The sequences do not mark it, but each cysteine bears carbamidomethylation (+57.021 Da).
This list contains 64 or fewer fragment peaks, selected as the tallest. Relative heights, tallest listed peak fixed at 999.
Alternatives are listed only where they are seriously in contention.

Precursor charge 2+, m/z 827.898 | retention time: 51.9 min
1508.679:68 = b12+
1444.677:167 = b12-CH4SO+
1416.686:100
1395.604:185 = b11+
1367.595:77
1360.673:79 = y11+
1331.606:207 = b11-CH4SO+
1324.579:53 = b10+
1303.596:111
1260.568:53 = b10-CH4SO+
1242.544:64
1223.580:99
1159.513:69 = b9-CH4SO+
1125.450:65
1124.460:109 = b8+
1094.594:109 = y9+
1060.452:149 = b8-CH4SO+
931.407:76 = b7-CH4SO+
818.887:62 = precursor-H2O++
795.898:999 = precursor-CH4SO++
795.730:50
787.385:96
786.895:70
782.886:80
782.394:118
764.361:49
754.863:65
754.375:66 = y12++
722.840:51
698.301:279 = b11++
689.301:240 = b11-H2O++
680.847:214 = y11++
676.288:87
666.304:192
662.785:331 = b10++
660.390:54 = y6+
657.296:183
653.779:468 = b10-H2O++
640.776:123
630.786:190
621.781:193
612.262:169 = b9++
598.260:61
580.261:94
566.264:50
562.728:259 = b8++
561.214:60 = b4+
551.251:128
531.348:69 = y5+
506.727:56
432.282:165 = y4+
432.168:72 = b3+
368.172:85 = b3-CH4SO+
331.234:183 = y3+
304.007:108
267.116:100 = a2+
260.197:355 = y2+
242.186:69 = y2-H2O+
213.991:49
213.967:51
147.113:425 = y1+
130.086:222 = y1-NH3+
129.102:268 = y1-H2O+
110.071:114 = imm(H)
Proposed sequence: M(ox)FHEYRDEVTALK (99%)
PTMs: oxidation on M1
Formula: C73H111N19O23S
Intensity explained: 71%
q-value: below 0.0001
From protein: DUF465 domain-containing protein (HCBAA847_2110, A0AAI8QHS5)
Residues: 1-13
Species: Helicobacter cinaedi
Residues whose order the peaks leave open: Y5-D7

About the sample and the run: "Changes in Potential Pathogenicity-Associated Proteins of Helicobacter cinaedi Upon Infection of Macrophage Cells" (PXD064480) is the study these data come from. Sample from Helicobacter cinaedi CCUG 18818 = ATCC BAA-847. Sample details: strain: ATCC BAA-847. The digesting enzyme was trypsin. Analysis was carried out on Q Exactive HF.